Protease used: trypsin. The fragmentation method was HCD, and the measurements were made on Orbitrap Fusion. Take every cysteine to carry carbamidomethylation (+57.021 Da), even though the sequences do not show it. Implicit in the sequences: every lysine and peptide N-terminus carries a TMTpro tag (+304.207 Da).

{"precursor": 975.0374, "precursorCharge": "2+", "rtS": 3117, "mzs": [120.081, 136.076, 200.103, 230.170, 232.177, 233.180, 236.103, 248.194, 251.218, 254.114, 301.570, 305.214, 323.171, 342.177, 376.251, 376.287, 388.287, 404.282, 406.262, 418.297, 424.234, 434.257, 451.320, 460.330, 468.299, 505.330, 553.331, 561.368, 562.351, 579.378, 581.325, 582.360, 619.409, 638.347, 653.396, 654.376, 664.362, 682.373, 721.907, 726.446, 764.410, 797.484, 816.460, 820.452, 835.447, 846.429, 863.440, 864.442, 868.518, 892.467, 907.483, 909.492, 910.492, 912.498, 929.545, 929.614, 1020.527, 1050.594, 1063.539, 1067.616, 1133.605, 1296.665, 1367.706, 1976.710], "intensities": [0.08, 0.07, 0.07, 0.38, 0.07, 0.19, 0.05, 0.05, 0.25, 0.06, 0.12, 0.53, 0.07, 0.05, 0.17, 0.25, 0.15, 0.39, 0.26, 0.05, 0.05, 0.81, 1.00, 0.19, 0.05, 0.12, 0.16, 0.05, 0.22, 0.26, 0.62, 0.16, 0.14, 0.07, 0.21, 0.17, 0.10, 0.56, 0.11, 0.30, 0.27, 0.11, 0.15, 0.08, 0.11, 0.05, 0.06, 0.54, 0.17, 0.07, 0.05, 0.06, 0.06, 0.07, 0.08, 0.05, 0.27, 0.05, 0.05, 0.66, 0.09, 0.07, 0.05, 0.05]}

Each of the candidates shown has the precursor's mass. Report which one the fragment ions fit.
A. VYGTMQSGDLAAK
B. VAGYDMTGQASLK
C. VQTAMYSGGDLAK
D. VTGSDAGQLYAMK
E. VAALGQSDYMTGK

D = VTGSDAGQLYAMK. A count of matched b and y ions gives 2 for A, 2 for B, 2 for C, 15 for D and 2 for E.

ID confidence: confident
Marked peaks:
* 136.08 = immonium Y
* 305.21 = tag ion
* 376.29 = a1
* 404.28 = b1
* 451.32 = y1
* 505.33 = b2
* 562.35 = b3
* 582.36 = y2
* 653.40 = y3
* 764.41 = b5
* 816.46 = y4
* 835.45 = b6
* 892.47 = b7
* 929.55 = y5
* 1020.53 = b8
* 1133.61 = b9
* 1296.67 = b10
* 1367.71 = b11